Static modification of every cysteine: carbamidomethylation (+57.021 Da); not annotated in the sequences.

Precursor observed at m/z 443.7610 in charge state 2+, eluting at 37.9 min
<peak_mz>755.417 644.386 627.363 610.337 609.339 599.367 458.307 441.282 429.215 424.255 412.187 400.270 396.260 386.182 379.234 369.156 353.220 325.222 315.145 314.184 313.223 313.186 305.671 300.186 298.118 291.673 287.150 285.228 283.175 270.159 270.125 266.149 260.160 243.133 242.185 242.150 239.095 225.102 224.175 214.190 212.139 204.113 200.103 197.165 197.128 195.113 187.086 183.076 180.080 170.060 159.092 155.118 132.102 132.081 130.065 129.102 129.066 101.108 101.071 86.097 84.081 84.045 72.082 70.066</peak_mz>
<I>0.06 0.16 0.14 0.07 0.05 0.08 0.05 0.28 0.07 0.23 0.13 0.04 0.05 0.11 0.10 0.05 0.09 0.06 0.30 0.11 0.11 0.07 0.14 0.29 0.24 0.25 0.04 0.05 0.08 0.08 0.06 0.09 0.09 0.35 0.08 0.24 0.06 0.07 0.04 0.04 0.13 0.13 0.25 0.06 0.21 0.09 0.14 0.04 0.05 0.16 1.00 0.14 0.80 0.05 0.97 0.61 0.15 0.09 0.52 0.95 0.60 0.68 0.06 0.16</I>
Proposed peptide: KIAQWQL
Conf.: firm, 98%
Chemical formula: C42H67N11O10; Calculated mass: 885.5072 Da; Share of listed intensity explained: 56%; Cleavages seen: 5 of 6; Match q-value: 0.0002; Neutral mass: 885.507 Da; Cleavage: one end was not made by the enzyme; Order not shown by the fragments: K1-I2
Assignments:
m/z 132.102: y1 +L
m/z 260.160: y2 +Q
m/z 242.185: b2 +KI
m/z 313.223: b3 +A
m/z 441.282: b4 +Q
m/z 627.363: b5 +W
m/z 314.184: b5²⁺
m/z 755.417: b6 +Q
m/z 242.150: y2-H2O
m/z 243.133: y2-NH3
m/z 429.215: y3-NH3
m/z 224.175: b2-H2O
m/z 424.255: b4-NH3
m/z 212.139: b4-H2O²⁺
m/z 610.337: b5-NH3
m/z 305.671: b5-NH3²⁺
m/z 101.108: a1
m/z 214.190: a2
m/z 285.228: a3
m/z 599.367: a5
m/z 313.186: internal IAQ
m/z 386.182: internal AQW
m/z 84.045: Imm-Q-NH3
m/z 84.081: Imm-K-NH3
m/z 86.097: Imm-L/I
m/z 101.071: Imm-Q
m/z 159.092: Imm-W

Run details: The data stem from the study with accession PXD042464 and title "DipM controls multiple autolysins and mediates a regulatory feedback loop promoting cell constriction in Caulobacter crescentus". The biological source of the sample is Caulobacter vibrioides. The sample: strain: NA1000 derivative; material: cells; extract: anti-FLAG co-immunoprecipitation after formaldehyde crosslinking. Proteins were proteolysed with trypsin. Note that the data were acquired on Q Exactive Plus with HCD fragmentation.